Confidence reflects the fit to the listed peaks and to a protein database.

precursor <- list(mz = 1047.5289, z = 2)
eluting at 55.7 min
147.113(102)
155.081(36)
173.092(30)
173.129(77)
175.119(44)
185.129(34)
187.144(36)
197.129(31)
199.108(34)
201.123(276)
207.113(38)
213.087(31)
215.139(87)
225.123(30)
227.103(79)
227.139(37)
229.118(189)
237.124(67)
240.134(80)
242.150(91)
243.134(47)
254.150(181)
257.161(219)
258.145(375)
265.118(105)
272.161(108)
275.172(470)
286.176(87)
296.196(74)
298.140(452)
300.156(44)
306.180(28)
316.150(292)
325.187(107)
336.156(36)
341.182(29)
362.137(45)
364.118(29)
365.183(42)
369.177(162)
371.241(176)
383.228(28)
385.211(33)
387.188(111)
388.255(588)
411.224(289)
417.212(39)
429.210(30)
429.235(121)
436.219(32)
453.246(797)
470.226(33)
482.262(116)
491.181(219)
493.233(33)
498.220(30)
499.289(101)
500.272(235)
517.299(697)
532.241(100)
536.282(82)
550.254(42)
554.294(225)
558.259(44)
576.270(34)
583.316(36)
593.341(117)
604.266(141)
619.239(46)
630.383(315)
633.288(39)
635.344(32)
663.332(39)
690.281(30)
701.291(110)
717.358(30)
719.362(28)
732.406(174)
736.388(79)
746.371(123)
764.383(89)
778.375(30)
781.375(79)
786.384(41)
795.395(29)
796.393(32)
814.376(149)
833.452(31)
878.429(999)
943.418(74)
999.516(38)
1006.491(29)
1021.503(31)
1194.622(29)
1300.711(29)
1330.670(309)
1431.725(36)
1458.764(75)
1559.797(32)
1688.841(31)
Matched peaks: 147.113 y1 +K | 275.172 y2 +Q | 388.255 y3 +I | 517.299 y4 +E | 630.383 y5 +I | 781.375 y6 +C[Trioxidation] | 878.429 y7 +P | 1006.491 y8 +Q | 1330.670 y12 | 1431.725 y13 +T | 229.118 b2 +DL | 316.150 b3 +S | 429.235 b4 +L | 500.272 b5 +A | 663.332 b6 +Y | 764.383 b7 +T | 257.161 y2-H2O | 258.145 y2-NH3 | 499.289 y4-H2O | 298.140 b3-H2O | 411.224 b4-H2O | 482.262 b5-H2O | 746.371 b7-H2O | 999.516 b10-H2O | 201.123 a2 | 635.344 a6 | 736.388 a7 | 155.081 int PG | 185.129 int LA | 199.108 int TP | 215.139 int IE-CO | 225.123 int IE-H2O | 237.124 int YT-CO | 242.150 int IQ | 243.134 int IE | 254.150 int PGV | 265.118 int YT | 272.161 int SLA | 325.187 int PGVA | 336.156 int AYT | 362.137 int PC[Trioxidation]I | 453.246 int PGVAQ | 491.181 int PC[Trioxidation]IE | 604.266 int PC[Trioxidation]IEI
Possible peptides:
1. DLSLAYTPGVAQPC[Trioxidation]IEIQK (90%)
PTMs: trioxidation on C14; Chemical formula: C91H148N22O32S; Calculated monoisotopic mass: 2093.0351 Da; Precursor error: +3.9 ppm; Bonds covered: 14 of 18; Protein match: NAD-dependent malic enzyme (Cst_c27250, L7VN81); Residues: 31-49; Precursor neutral mass: 2093.043 Da; Order not shown by the fragments: D1-L2, P8-A11

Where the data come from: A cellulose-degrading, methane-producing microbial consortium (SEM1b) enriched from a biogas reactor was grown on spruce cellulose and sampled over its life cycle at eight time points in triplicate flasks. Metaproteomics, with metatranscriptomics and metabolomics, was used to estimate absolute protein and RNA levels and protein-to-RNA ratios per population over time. Sample conditions: organism: SEM1b microbial consortium (Ruminiclostridium thermocellum, Coprothermobacter proteolyticus, Methanothermobacter thermautotrophicus and others); material: cells from culture; medium: spruce cellulose medium; time: 38 h. The proteins had been digested by trypsin. Acquired on Q Exactive with HCD.